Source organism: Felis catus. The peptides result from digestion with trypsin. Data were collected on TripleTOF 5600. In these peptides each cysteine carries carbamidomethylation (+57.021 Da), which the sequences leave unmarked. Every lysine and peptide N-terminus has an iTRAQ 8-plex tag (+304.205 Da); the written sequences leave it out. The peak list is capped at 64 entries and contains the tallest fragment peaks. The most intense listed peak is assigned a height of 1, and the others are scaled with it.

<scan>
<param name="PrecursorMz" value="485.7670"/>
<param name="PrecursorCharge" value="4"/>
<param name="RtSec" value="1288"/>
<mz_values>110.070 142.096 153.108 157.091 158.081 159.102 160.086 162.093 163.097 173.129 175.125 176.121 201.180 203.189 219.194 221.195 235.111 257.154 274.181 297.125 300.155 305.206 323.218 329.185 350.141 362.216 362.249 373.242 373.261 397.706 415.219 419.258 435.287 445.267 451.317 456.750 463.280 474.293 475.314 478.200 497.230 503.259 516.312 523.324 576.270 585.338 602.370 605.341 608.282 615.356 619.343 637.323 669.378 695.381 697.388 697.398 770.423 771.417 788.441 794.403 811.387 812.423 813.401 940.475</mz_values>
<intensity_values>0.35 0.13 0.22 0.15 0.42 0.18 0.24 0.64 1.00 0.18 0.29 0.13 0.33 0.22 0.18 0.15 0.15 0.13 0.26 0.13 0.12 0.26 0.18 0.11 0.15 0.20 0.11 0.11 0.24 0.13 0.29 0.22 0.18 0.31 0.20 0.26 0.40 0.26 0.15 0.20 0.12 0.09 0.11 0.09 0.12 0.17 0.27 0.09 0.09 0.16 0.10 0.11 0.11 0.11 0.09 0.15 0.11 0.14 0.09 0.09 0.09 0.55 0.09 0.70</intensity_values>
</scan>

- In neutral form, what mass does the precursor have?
  Applying (m/z − 1.00728) × 4 yields 1939.039 Da.

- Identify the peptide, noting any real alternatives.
  GTPHDQLVGEQTVVR
Probability correct: 99%

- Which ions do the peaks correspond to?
  immonium H at 110.070, internal QTV at 329.185, y3+ at 373.261, b5-H2O++ at 397.706, a2+ at 435.287, b2-H2O+ at 445.267, b2+ at 463.280, y5-NH3+ at 585.338, y5+ at 602.370, b9++ at 605.341, b4+ at 697.398, y7-H2O+ at 770.423, y7-NH3+ at 771.417, y7+ at 788.441, b5-H2O+ at 794.403, b5+ at 812.423, b6+ at 940.475

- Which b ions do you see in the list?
  b2, b4, b5, b6 and b9.

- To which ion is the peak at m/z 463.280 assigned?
  The signal at m/z 463.280 is annotated b2+: the first 2 residues (GT), charge 1+.

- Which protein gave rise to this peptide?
  SET binding factor 2 (SBF2, A0ABI7Y8Y3), residues 929 to 943.